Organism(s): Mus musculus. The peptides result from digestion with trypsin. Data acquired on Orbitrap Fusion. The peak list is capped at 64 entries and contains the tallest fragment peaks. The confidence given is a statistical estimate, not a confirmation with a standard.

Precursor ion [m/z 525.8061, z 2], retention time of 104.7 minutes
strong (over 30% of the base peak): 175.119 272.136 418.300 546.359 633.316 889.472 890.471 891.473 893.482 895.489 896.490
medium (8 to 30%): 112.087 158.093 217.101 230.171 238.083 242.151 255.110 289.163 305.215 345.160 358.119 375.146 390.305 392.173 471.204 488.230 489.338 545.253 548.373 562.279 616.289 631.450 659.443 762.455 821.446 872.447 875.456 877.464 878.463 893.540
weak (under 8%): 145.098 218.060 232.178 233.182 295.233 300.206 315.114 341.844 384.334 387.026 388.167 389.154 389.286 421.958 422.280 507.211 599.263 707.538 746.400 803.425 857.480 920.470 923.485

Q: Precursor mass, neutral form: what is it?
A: 1049.598 Da, obtained as 2 × (m/z − 1.00728).

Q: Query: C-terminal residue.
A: Residue: arginine (R).

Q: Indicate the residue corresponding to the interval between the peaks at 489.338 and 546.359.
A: The gap amounts to 57.021; the matching residue is glycine (G) at residue mass 57.021.

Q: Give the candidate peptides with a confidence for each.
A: [+304.2071]-IAGLCNR, probability 99%

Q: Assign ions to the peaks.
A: 175.119 -> y_1, 289.163 -> y_2, 392.173 -> y_3, 562.279 -> y_5, 633.316 -> y_6, 418.300 -> b_1, 489.338 -> b_2, 546.359 -> b_3, 659.443 -> b_4, 762.455 -> b_5, 158.093 -> y_1-NH3, 272.136 -> y_2-NH3, 375.146 -> y_3-NH3, 488.230 -> y_4-NH3, 545.253 -> y_5-NH3, 616.289 -> y_6-NH3, 390.305 -> a_1, 631.450 -> a_4, 242.151 -> internal AGL, 345.160 -> internal AGLC, 388.167 -> internal GLCN, 112.087 -> imm R-NH3, 305.215 -> cleaved tag

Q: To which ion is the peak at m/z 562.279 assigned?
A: What appears at m/z 562.279 is y_5, namely the last 5 residues (GLCNR), charge 1+.